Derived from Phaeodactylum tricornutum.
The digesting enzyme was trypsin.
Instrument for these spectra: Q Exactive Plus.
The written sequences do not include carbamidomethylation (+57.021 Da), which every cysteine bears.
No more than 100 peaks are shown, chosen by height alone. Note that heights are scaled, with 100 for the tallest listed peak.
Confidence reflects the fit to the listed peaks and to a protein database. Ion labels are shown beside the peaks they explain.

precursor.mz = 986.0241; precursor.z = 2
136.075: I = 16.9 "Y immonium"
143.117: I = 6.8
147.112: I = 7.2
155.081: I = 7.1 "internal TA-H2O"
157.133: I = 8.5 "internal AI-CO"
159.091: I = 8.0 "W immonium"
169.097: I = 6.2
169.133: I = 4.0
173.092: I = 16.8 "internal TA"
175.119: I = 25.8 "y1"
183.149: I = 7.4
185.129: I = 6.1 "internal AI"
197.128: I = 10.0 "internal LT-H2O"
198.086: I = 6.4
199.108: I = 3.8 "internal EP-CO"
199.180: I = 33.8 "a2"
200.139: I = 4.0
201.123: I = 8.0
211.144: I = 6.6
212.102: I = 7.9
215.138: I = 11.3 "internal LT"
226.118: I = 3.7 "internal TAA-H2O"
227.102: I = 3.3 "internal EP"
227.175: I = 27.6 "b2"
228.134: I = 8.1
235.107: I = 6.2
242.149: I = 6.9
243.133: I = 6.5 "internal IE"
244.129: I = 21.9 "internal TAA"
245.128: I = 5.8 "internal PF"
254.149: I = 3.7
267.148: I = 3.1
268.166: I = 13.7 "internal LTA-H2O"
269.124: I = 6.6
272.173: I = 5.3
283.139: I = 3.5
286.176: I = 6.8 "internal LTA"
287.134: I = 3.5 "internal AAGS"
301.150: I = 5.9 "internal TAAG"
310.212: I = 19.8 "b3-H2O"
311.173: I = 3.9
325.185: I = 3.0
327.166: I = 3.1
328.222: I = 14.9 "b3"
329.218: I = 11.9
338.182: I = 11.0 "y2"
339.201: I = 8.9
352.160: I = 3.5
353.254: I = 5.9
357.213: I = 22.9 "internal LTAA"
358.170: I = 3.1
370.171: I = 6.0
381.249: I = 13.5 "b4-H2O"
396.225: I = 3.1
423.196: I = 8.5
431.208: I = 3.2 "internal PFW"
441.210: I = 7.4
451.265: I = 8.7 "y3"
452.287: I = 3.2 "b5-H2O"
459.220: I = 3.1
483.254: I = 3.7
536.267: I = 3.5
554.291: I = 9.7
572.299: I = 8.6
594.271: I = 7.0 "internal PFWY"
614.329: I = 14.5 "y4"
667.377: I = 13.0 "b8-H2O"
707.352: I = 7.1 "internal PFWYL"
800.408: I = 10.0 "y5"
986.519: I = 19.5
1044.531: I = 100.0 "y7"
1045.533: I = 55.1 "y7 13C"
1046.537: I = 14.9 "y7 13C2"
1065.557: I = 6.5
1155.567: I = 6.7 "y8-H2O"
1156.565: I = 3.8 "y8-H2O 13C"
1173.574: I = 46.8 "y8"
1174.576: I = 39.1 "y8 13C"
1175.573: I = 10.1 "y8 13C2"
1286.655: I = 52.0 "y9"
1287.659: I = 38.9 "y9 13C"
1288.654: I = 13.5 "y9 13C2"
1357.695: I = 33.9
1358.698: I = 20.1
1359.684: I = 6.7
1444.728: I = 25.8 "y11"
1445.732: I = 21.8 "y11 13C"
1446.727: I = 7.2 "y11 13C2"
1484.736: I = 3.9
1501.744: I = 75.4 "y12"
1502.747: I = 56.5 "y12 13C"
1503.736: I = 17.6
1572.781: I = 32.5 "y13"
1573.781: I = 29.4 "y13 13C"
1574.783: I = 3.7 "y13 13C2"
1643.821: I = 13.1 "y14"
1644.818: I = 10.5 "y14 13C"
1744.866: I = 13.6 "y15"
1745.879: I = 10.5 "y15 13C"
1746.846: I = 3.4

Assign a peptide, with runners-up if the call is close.
ILTAAGSAIEPFWYLYR
Estimated probability: 99%